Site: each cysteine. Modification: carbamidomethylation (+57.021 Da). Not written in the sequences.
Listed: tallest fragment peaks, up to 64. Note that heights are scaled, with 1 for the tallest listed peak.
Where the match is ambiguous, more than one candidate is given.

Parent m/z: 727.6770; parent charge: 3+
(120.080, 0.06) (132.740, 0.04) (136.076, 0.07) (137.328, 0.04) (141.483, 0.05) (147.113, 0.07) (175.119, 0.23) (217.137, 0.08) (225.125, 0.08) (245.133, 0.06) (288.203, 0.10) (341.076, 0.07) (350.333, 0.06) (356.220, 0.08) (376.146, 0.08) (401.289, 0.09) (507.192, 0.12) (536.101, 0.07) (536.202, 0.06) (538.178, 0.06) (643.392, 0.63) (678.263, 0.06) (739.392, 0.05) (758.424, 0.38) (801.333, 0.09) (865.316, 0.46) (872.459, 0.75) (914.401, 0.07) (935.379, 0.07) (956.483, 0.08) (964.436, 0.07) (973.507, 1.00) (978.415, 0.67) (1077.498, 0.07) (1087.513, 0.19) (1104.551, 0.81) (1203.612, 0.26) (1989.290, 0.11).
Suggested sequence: MLM[Oxidation]DPM[Oxidation]GGIVMTNDGNAILR (prob. 85%); alternatively M[Oxidation]LMDPM[Oxidation]GGIVMTNDGNAILR (prob. 10%)
Molecular formula: C89H153N25O30S4
Explained intensity: 82%
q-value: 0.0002
Interpreted peaks for the first candidate:
- 175.119: y1+
- 217.137: a2+
- 245.133: b2+
- 288.203: y2+
- 401.289: y3+
- 507.192: b4+
- 643.392: y6+
- 758.424: y7+
- 801.333: b8-CH4SO+
- 865.316: b8+
- 872.459: y8+
- 956.483: y9-NH3+
- 973.507: y9+
- 978.415: b9+
- 1077.498: b10+
- 1087.513: y10-NH3+
- 1104.551: y10+
- 1203.612: y11+

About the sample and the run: Species in the dataset: Spodoptera frugiperda and Trichoplusia ni. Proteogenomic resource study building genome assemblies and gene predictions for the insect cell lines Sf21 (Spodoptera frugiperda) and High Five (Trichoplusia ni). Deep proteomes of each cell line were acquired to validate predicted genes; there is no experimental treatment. Recorded for this sample: strain: High Five; material: cells; extract: tryptic peptides, high pH reversed-phase prefractionated; method: MaxQuant Andromeda peak list, HCD FTMS. Digestion of the proteins employed trypsin. Multiply charged fragments may be listed at their singly charged m/z, since the data were charge-deconvoluted.